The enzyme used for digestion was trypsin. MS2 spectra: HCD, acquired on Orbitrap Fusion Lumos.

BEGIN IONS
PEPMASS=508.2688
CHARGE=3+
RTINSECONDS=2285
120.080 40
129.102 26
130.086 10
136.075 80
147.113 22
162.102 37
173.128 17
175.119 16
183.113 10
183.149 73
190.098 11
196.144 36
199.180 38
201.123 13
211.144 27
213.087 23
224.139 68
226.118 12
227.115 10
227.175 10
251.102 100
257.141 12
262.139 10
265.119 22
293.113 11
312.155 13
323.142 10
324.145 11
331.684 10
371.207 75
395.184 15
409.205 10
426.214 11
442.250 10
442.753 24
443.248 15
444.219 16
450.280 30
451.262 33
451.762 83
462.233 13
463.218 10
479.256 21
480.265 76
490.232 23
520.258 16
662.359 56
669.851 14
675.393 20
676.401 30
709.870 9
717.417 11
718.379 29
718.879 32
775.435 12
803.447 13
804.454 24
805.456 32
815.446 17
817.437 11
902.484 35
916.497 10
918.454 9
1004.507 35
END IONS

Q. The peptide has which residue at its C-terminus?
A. Lysine (K)

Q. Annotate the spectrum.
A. Imm-F (120.080); y1-H2O (129.102); y1-NH3 (130.086); Imm-Y (136.075); y1 (147.113); a2 (199.180); b2 (227.175); y5²⁺ (331.684); y3 (450.280); int. LYEG (463.218); y5 (662.359); y6 (775.435); y9 (1004.507)

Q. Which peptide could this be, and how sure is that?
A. LLYEGGDIPDFRK (prob. 99%)